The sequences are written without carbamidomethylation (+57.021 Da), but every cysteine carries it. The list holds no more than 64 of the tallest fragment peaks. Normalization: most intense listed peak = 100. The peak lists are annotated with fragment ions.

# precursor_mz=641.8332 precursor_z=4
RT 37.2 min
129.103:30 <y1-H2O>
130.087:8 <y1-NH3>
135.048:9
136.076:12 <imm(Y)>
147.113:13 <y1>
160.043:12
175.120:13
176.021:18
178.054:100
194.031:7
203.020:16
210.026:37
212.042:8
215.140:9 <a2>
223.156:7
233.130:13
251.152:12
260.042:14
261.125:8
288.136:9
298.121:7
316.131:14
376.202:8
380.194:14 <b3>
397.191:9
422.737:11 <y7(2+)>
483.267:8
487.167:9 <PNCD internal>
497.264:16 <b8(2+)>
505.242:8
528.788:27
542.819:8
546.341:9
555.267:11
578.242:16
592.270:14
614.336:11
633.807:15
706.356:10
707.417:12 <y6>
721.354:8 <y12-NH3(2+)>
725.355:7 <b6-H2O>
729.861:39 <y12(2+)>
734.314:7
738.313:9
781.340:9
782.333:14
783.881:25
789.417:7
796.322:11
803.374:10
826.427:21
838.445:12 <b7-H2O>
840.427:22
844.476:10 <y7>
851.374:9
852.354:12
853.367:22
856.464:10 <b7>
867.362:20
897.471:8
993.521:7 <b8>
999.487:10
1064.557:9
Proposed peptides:
1) LEHLYSLHIPNCDKHGLYNLK [90%]
Mods: only the fixed ones
Formula: C116H178N32O32S
Monoisotopic mass: 2563.3006 Da
Cleavages seen: 7 of 20
Neutral mass: 2563.304 Da
Order not shown by the fragments: L1-H3, L4-L7, P10-K14, G16-L20

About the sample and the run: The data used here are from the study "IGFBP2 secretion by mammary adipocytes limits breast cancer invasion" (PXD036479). This sample is of Homo sapiens origin. Protein cleavage by trypsin. Spectra were recorded on Q Exactive HF using HCD fragmentation.